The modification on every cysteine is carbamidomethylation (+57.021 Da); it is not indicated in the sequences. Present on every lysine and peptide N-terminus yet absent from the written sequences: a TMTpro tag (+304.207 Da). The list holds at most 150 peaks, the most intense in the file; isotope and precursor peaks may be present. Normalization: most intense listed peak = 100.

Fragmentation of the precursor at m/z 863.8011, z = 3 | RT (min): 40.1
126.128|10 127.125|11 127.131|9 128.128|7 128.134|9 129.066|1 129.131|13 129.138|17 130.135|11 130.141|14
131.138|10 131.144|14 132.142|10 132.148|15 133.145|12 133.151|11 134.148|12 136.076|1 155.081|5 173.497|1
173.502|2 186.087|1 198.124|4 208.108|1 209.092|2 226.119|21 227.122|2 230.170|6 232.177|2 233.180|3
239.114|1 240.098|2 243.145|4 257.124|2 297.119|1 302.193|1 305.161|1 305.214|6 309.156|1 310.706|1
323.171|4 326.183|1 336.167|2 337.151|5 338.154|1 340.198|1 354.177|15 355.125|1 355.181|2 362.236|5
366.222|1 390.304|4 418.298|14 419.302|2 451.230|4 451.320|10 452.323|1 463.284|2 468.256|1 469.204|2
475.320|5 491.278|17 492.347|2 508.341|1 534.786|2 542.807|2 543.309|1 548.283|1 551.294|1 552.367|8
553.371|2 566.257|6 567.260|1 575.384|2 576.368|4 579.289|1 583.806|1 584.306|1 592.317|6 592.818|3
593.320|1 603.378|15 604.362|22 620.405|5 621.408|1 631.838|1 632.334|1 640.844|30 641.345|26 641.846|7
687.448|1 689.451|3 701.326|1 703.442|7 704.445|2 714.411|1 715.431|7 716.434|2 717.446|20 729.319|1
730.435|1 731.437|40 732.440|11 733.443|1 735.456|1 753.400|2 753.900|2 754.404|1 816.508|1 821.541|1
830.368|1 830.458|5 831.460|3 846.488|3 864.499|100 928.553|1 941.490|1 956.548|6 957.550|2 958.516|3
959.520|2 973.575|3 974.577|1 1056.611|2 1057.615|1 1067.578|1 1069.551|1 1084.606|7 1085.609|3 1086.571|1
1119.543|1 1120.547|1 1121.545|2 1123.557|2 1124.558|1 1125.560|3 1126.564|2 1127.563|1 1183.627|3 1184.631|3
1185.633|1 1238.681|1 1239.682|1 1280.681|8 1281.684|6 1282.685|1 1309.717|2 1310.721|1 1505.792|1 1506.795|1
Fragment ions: 451.320: y1, 552.367: y2, 715.431: y3, 830.458: y4, 958.516: y5, 1086.571: y6, 1183.627: y7, 592.317: y7 2+, 1280.681: y8, 640.844: y8 2+, 1505.792: y11, 753.400: y11 2+, 418.298: b1, 475.320: b2, 603.378: b3, 731.437: b4, 956.548: b6, 1084.606: b7, 1238.681: b9, 1309.717: b10, 941.490: y5-NH3, 1069.551: y6-NH3, 534.786: y6-H2O 2+, 583.806: y7-NH3 2+, 631.838: y8-H2O 2+, 632.334: y8-NH3 2+, 714.411: b4-NH3, 1067.578: b7-NH3, 390.304: a1, 575.384: a3, 703.442: a4, 928.553: a6, 1056.611: a7, 129.066: int(GA), 155.081: int(PG), 186.087: int(GQ), 198.124: int(QP-CO), 226.119: int(QP), 257.124: int(QQ), 323.171: int(PPQ), 354.177: int(QQP), 451.230: int(PQQP), 469.204: int(PQQD), 548.283: int(PGAPPQ), 566.257: int(PPQQD), 579.289: int(PQQPGA), 729.319: int(PPQQDY), 136.076: Imm-Y, 305.214: whole tag, 126.128: reporter, 127.125: reporter, 127.131: reporter, 128.128: reporter, 128.134: reporter, 129.131: reporter, 129.138: reporter, 130.135: reporter, 130.141: reporter, 131.138: reporter, 131.144: reporter, 132.142: reporter, 132.148: reporter, 133.145: reporter, 133.151: reporter, 134.148: reporter, 227.122: int(QP) isotope, 355.181: int(QQP) isotope, 419.302: b1 isotope, 452.323: y1 isotope, 553.371: y2 isotope, 567.260: int(PPQQD) isotope, 584.306: y7-NH3 2+ isotope, 592.818: y7 2+ isotope, 593.320: y7 2+ 2nd isotope, 641.345: y8 2+ isotope, 641.846: y8 2+ 2nd isotope, 704.445: a4 isotope, 716.434: y3 isotope, 732.440: b4 isotope, 733.443: b4 2nd isotope, 753.900: y11 2+ isotope, 754.404: y11 2+ 2nd isotope, 831.460: y4 isotope, 957.550: b6 isotope, 959.520: y5 isotope, 1057.615: a7 isotope, 1085.609: b7 isotope, 1184.631: y7 isotope, 1185.633: y7 2nd isotope, 1239.682: b9 isotope, 1281.684: y8 isotope, 1282.685: y8 2nd isotope, 1310.721: b10 isotope, 1506.795: y11 isotope
Suggested sequence: IGQQPQQPGAPPQQDYTK
Reliability: very strong, 99%
Modifications: only the fixed ones | Calculated monoisotopic mass: 2588.3844 Da | Precursor mass error: -1.1 ppm | Backbone bonds with an ion: 15 of 17 | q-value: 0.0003 | Species: Rattus norvegicus | Measured neutral mass: 2588.381 Da

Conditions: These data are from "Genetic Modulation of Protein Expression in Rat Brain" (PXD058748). organism=Rattus norvegicus. Protease for the digest: trypsin. Spectra from Orbitrap Fusion, fragmentation method HCD.